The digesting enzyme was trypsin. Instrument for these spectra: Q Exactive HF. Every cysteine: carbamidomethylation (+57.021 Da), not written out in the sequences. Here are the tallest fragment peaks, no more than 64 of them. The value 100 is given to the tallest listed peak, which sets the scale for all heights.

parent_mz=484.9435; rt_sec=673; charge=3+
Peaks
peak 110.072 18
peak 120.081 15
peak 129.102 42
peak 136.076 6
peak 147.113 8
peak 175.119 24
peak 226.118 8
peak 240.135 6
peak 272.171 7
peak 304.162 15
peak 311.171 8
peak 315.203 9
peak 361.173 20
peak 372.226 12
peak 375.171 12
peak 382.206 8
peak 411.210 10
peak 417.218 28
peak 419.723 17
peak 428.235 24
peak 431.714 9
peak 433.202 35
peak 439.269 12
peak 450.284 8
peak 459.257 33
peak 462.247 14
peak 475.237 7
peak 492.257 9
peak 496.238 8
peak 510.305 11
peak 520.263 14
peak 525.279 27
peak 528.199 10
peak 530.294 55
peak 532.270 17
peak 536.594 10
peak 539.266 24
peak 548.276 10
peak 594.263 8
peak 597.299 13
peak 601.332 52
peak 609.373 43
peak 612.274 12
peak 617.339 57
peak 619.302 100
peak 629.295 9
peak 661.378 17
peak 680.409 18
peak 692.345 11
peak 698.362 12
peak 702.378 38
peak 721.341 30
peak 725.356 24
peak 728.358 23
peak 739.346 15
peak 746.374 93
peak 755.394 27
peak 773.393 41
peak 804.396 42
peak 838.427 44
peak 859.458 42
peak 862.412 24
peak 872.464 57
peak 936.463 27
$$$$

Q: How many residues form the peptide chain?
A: A total of 17 residues.

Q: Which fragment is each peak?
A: y1 +K = 147.113 | y3 +PA = 315.203 | y4 +G = 372.226 | y5 +S = 459.257 | y6 +A = 530.294 | y7 +A = 601.332 | y8 +T = 702.378 | b7 = 609.373 | b8 +A = 680.409 | y1-H2O = 129.102

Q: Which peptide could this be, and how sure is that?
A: GIKPAAAAATAASGPAK - high

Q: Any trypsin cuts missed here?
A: Missed sites: 0.

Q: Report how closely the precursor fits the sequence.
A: Against the calculated m/z of 484.9438, the error is -0.7 ppm.

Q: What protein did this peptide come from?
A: Uncharacterized protein (PPAR00522_LOCUS220, A0A7S0UMV4, Polytomella parva), residues 622 to 638.